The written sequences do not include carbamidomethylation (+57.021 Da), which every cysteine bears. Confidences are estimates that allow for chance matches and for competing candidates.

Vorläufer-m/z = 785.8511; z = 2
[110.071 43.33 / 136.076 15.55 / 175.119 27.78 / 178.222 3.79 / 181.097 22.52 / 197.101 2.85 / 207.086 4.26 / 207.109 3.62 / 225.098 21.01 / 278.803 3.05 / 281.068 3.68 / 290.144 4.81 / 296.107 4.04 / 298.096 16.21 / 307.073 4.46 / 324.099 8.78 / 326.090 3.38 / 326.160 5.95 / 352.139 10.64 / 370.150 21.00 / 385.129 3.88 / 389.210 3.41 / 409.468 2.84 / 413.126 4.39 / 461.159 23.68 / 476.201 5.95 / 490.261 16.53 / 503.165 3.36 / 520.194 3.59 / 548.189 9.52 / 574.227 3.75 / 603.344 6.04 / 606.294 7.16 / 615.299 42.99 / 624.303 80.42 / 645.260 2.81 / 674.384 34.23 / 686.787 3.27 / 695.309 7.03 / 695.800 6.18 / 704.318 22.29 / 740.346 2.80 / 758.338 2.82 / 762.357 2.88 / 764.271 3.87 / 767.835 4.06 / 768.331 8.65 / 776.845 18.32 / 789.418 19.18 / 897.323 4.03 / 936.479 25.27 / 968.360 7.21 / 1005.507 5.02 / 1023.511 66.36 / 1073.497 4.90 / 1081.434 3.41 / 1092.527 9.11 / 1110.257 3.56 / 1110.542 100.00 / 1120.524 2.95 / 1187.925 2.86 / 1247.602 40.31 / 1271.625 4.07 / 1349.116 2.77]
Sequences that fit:
  YCHSSFDAITVDR: 99%
Calculated monoisotopic mass: 1569.6882 Da
Matched intensity: 81%
Measured neutral mass: 1569.688 Da
Stretches of unproven order: none
Marked peaks: {"y1": 175.119, "y2": 290.144, "y3": 389.210, "y4": 490.261, "y5": 603.344, "y6": 674.384, "y7": 789.418, "y8": 936.479, "y9": 1023.511, "y10": 1110.542, "y11": 1247.602, "y11²⁺": 624.303, "y12²⁺": 704.318, "b2": 324.099, "b3": 461.159, "b4": 548.189, "b7": 897.323, "b8": 968.360, "b9": 1081.434, "y9-H2O": 1005.507, "y10-H2O": 1092.527, "y11-H2O²⁺": 615.299, "y12-H2O²⁺": 695.309, "y12-NH3²⁺": 695.800, "a2": 296.107, "a4": 520.194, "prec-H2O²⁺": 776.845, "int HS-CO": 197.101, "int HS-H2O": 207.086, "int HS": 225.098, "int CH": 298.096, "int CHS": 385.129, "imm. H": 110.071, "imm. Y": 136.076}

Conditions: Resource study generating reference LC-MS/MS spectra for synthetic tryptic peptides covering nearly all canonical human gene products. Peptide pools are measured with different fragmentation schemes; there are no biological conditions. Conditions of this sample: run type: standard. Fragmentation was carried out by HCD. The peptides are synthetic standards.